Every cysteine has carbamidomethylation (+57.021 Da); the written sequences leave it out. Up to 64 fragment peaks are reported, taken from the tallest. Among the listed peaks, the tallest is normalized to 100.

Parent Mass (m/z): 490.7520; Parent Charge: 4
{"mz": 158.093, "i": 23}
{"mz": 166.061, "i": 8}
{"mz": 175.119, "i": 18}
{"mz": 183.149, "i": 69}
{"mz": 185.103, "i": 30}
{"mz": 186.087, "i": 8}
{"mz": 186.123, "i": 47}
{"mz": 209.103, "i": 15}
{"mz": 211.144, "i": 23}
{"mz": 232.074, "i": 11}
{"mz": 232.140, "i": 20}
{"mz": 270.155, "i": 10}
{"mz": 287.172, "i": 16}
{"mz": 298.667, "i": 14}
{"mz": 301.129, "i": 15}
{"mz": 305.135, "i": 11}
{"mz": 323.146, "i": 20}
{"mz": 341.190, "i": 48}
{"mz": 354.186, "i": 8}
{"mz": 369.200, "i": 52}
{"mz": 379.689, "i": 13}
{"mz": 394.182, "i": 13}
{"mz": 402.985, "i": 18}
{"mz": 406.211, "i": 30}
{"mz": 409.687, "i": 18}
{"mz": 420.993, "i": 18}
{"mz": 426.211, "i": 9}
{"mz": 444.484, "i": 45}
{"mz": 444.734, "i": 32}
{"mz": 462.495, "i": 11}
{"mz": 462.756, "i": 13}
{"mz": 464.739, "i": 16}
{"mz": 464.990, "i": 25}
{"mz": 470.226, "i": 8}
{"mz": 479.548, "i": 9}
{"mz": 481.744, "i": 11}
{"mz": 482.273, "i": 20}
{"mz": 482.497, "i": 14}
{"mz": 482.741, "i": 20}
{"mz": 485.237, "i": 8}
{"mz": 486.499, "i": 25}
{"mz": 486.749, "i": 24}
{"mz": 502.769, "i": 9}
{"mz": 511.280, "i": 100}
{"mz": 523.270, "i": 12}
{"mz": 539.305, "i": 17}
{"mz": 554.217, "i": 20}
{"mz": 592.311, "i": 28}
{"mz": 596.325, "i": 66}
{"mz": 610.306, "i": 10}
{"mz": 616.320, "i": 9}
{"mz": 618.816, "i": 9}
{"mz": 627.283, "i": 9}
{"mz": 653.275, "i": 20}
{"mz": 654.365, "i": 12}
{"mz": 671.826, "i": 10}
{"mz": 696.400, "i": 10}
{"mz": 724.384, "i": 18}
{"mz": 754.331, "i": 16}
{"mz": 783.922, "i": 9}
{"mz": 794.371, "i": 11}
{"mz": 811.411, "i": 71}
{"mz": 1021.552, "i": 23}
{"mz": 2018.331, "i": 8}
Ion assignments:
mz,ion
175.119,y1
232.140,y2
369.200,y3
185.103,y3^2
539.305,y5
270.155,y5^2
596.325,y6
298.667,y6^2
724.384,y7
811.411,y8
406.211,y8^2
462.756,y9^2
1021.552,y10
511.280,y10^2
341.190,y10^3
654.365,y13^2
592.311,y17^3
444.484,y17^4
186.087,b2
323.146,b3
394.182,b4
554.217,b5
653.275,b6
754.331,b7
470.226,b9^2
618.816,b12^2
354.186,y7-NH3^2
502.769,y10-NH3^2
305.135,b3-H2O
158.093,a2
486.499,p-NH3^4
183.149,int. PI-CO
186.123,int. GK
209.103,int. AH
211.144,int. PI
232.074,int. AC
287.172,int. TGK
444.734,y17^4+i
486.749,p-NH3^4+i
Top hit: NAHACVTGKPISQGGIHGR
Probability correct: 0.99
Chemical formula: C81H134N30O25S | Monoisotopic mass: 1958.9857 Da | Precursor mass error: -3.5 ppm | Intensity explained: 77% | Backbone bonds with an ion: 15 of 18 | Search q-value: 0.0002 | From protein: Glutamate dehydrogenase 1, mitochondrial (Glud1, A0A8C2MML4) | Position in protein: 250-268 | Observed mass: 1958.979 Da

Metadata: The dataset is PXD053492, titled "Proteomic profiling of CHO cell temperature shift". The specimen is from Cricetulus griseus. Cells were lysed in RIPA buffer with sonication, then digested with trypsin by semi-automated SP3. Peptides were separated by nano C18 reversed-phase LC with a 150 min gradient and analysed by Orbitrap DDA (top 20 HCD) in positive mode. Protease used: trypsin. Data were collected with HCD fragmentation on Orbitrap Eclipse.